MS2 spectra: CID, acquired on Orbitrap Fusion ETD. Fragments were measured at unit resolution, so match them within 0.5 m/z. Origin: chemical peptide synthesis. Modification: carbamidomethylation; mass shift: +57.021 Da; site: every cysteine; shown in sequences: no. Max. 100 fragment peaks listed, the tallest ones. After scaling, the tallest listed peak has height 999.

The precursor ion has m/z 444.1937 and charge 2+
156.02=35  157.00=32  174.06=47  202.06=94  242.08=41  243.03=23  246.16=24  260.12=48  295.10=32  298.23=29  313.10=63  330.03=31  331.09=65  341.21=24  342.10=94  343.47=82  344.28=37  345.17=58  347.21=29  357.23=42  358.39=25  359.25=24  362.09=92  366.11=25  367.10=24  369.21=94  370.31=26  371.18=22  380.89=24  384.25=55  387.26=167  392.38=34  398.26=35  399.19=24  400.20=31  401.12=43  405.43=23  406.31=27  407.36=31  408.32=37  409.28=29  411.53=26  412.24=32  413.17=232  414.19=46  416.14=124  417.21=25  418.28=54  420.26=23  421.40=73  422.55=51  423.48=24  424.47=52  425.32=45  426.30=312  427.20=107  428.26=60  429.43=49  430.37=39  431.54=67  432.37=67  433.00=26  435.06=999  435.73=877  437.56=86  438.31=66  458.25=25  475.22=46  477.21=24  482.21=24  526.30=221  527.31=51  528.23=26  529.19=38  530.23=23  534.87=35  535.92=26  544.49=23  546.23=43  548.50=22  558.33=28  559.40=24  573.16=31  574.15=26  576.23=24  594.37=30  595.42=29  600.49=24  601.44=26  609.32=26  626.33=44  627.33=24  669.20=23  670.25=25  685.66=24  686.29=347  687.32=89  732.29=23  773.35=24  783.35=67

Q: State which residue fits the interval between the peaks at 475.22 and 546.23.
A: The interval measures 71.01 and matches alanine (A), residue mass 71.04.

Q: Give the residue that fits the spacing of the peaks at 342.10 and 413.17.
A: For a gap of 71.07, the match is alanine (A), with residue mass 71.04.

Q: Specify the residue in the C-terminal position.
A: Histidine, written H.

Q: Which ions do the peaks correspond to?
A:
156.02 y1
342.10 y2
413.17 y3
526.30 y4
686.29 y5
773.35 y6
387.26 y6++
202.06 b2
362.09 b3
475.22 b4
546.23 b5
732.29 b6
345.17 b3-NH3
529.19 b5-NH3
174.06 a2
435.06 p-H2O++
414.19 y3 iso1
527.31 y4 iso1
687.32 y5 iso1

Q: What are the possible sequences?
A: NSCLAWH [near certain]